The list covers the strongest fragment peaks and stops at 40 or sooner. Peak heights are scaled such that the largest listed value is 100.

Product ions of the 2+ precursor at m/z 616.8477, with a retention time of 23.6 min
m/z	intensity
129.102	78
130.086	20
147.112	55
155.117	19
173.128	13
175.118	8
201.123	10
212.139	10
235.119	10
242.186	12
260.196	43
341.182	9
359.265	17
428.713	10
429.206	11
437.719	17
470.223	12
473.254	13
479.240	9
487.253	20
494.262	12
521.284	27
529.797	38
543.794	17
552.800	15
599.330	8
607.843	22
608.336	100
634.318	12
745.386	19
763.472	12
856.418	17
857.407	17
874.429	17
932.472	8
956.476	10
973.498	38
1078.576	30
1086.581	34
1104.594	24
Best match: (+26)-KGEEFKEVLK - 0.85
Modifications: an acetaldehyde adduct on the N-terminus; Calculated mass: 1231.6812 Da; Mass error: -0.3 ppm; Share of listed intensity explained: 76%; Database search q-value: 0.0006; Protein match: Aspartate ammonia-lyase (Fjoh_3403, A5FEE7); Taxon: Flavobacterium johnsoniae; Precursor neutral mass: 1231.681 Da; Order not fixed by the main ion series: F5-K6
Peak identities: 608.34 prec-17^2; 129.10 y1-18; 147.11 y1; 260.20 y2; 973.50 b8; 1086.58 b9; 1078.58 y9; 607.84 prec-18^2; 130.09 y1-17; 487.25 b8^2; 155.12 b1; 745.39 b6; 856.42 b7-18; 543.79 b9^2; 437.72 b7^2; 857.41 b7-17; 359.27 y3; 874.43 b7; 242.19 y2-18; 763.47 y6; 470.22 b4; 429.21 b7-17^2; 428.71 b7-18^2; 212.14 b2; 956.48 b8-17; 341.18 b3

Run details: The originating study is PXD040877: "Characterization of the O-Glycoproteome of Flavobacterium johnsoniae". The sample was prepared from Flavobacterium johnsoniae UW101. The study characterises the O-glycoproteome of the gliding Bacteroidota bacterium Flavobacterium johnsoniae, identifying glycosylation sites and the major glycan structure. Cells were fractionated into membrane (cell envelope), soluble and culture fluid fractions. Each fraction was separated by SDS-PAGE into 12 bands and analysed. Sample conditions: strain: UW101; extract: SDS-PAGE gel bands, trypsin digest. The peptides result from digestion with trypsin. Which instrument? Orbitrap Fusion Lumos.